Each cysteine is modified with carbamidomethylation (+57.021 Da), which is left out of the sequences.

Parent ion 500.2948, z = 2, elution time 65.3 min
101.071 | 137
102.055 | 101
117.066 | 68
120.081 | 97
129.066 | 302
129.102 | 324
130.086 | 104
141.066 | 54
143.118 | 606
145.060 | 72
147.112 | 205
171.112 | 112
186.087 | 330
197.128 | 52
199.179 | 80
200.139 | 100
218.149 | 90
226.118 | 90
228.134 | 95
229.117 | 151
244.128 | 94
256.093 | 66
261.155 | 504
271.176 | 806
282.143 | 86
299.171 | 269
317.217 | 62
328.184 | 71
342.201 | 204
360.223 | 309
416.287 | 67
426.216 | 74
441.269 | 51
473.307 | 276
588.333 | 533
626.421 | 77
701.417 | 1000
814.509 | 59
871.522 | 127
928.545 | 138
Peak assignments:
- 147.112: y1 +K
- 261.155: y2 +N
- 360.223: y3 +V
- 473.307: y4 +I
- 588.333: y5 +D
- 701.417: y6 +I
- 814.509: y7 +I
- 871.522: y8 +G
- 928.545: y9 +G
- 129.066: b2 +AG
- 186.087: b3 +G
- 299.171: b4 +I
- 129.102: y1-H2O
- 130.086: y1-NH3
- 244.128: y2-NH3
- 101.071: a2
- 271.176: a4
- 143.118: int. GI-CO
- 171.112: int. GI
- 228.134: int. GGI
- 229.117: int. ID
- 328.184: int. DIV
- 342.201: int. IID
- 441.269: int. IDIV
Peptide matches:
#1 AGGIIDIVNK (prob. 99%)
Mass error: -1.0 ppm
Matched intensity: 85%
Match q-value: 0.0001
From protein: Glycosyltransferase subfamily 4-like N-terminal domain-containing protein (AXG93_3384s1100, A0A176WHK7)
Position in protein: 461-470
Measured neutral mass: 998.575 Da
Residues whose order the peaks leave open: none

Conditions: Organism: Marchantia polymorpha. Sample conditions: run type: fraction series; material: thallus with rhizoids; pooled conditions: Tak-1, Tak-2, Mpfer-1, Mpmri-1; extract: strong cation exchange fractionation; fraction: SCX fraction 6. The sample was digested using trypsin. Instrument: Q Exactive Plus, HCD.